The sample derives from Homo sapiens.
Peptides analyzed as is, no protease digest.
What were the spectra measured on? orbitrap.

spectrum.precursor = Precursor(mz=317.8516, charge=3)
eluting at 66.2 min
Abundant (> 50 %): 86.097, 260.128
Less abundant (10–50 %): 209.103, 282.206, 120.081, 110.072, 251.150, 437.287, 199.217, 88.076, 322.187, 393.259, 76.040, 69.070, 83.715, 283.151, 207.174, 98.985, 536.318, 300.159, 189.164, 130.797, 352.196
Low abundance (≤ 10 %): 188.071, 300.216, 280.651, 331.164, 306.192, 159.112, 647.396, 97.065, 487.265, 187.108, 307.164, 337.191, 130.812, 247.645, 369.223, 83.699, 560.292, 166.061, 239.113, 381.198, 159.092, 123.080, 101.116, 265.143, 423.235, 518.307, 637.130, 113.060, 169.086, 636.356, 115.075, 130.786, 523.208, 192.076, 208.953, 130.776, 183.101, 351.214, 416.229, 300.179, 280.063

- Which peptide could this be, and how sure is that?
  IHTIAHLF (highly likely)

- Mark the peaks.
  imm L/I	86.097
imm H	110.072
imm F	120.081
b2	251.150
internal IAH	322.187
b6²⁺	337.191
b3	352.196
y3	416.229
internal HTIA	423.235
y4	487.265
b5-H2O	518.307
b5	536.318

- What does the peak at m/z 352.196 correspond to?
  Identity of m/z 352.196: b3 - the first 3 residues (IHT), charge 1+.

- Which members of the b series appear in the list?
  b2, b3, b5 and b6.